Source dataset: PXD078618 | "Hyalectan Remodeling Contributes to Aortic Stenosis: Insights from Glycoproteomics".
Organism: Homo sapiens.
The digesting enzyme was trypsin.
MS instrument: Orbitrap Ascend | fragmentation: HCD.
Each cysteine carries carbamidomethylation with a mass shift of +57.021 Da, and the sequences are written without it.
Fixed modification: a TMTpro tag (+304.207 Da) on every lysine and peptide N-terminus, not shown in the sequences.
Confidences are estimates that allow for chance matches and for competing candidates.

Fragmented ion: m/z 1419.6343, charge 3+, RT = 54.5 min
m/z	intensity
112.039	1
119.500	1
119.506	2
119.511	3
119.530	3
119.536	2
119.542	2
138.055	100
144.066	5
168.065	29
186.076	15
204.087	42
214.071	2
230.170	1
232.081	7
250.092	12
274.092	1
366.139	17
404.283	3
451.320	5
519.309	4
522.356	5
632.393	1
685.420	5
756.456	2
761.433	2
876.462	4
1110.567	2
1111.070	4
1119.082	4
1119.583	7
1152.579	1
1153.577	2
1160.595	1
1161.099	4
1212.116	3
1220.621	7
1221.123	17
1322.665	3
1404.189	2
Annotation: 451.320 [y1]; 522.356 [y2]; 685.420 [y3]; 756.456 [y4]; 404.283 [b1]; 519.309 [b2]; 632.393 [b3]; 761.433 [b4]; 876.462 [b5]; 1152.579 [b7]; 138.055 [HexNAc fragment oxonium]; 144.066 [HexNAc fragment oxonium]; 168.065 [HexNAc-2H2O oxonium]; 186.076 [HexNAc-H2O oxonium]; 204.087 [HexNAc oxonium]; 366.139 [HexHexNAc oxonium]; 1119.082 [Y0^2+]; 1220.621 [Y1^2+]; 1119.583 [Y0^2+ iso1]; 1153.577 [b7 iso1]; 1221.123 [Y1^2+ iso1]
Possible peptides: {"VDLEDFENNTAYAK with an N-glycan of about 2020 Da, composition not settled": 0.90}